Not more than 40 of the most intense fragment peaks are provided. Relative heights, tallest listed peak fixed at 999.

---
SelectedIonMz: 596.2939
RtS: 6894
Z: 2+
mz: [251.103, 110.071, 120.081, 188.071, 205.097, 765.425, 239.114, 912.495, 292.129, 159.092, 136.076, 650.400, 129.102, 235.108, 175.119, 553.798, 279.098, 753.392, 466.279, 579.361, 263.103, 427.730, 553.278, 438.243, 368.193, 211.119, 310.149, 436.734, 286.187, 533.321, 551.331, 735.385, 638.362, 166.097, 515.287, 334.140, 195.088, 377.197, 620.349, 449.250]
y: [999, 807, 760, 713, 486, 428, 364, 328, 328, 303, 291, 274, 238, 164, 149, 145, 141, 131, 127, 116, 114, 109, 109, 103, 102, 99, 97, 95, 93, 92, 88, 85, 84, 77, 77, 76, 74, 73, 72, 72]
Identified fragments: [(110.07, "imm(H)"), (120.08, "imm(F)"), (205.10, "y1"), (239.11, "b2"), (292.13, "y2"), (159.09, "imm(W)"), (235.11, "int. FS"), (753.39, "b7"), (263.10, "int. DF"), (438.24, "b4"), (368.19, "b7-H2O 2+"), (211.12, "a2"), (310.15, "b3"), (533.32, "b5-H2O"), (551.33, "b5"), (735.39, "b7-H2O"), (638.36, "b6"), (377.20, "b7 2+"), (620.35, "b6-H2O")]
Peptide call: HTAKISDFSW [99%]
Modifications: none | Chemical formula: C55H78N14O16 | Monoisotopic mass: 1190.5720 Da | Precursor mass error: +1.0 ppm | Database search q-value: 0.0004 | Measured neutral mass: 1190.573 Da | Order not shown by the fragments: H1-T2

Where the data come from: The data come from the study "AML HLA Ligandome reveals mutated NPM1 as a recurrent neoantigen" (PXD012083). Source species: Homo sapiens. The sample: material: peripheral blood mononuclear cells; clinical group: acute myeloid leukemia; extract: HLA-bound peptides (immunoprecipitation). Take into account that no protease digestion was applied to these peptides. Fragmentation: HCD.